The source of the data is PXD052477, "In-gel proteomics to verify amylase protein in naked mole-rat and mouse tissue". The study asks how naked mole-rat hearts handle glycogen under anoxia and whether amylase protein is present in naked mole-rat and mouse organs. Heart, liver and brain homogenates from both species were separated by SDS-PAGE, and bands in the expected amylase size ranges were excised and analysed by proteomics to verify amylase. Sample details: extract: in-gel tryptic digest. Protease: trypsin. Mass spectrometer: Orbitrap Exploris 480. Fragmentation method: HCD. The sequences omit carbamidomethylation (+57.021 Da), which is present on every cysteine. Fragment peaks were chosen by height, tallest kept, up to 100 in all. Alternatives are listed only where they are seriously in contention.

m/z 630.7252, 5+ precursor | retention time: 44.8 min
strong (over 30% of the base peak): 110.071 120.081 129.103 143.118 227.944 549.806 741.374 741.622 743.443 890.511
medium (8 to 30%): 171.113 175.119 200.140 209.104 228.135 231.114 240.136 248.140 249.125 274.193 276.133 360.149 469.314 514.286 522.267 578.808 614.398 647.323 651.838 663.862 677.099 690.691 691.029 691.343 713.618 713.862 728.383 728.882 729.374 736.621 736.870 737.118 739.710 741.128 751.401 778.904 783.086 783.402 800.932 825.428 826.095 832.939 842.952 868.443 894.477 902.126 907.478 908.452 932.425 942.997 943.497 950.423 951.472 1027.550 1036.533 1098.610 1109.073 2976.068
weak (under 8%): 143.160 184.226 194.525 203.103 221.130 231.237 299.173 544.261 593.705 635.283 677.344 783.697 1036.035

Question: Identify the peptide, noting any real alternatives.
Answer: AVQFTEEKFGQAEKTELDAHFENLLVR
Conf.: 99%

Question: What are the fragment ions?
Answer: 175.119 is y1 +R; 614.398 is y5; 743.443 is y6 +E; 890.511 is y7 +F; 514.286 is y8++ +H; 1098.610 is y9 +A; 549.806 is y9++; 663.862 is y11++ +LD; 728.383 is y12++ +E; 778.904 is y13++ +T; 842.952 is y14++ +K; 907.478 is y15++ +E; 942.997 is y16++ +A; 690.691 is y18+++ +GQ; 1109.073 is y19++ +F; 739.710 is y19+++; 825.428 is y21+++ +EK; 868.443 is y22+++ +E; 902.126 is y23+++ +T; 171.113 is b2 +AV; 299.173 is b3 +Q; 143.118 is a2; 200.140 is internal VQ-CO; 209.104 is internal AH; 221.130 is internal FT-CO; 228.135 is internal VQ; 231.114 is internal FT-H2O; 248.140 is internal QF-CO; 249.125 is internal FT; 276.133 is internal QF; 110.071 is Imm-H; 120.081 is Imm-F; 691.029 is y18+++ iso1; 728.882 is y12++ iso1; 943.497 is y16++ iso1

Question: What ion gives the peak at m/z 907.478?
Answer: The ion observed at m/z 907.478 is y15++. It represents the last 15 residues (EKTELDAHFENLLVR), charge 2+.

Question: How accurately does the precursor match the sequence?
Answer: The mass error is +2.1 ppm, as the calculated m/z is 630.7239.

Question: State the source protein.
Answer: Endophilin-B2 (Sh3glb2, A0AAX6R0X7, Heterocephalus glaber), residues 19 to 45.

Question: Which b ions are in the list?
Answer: b2 and b3.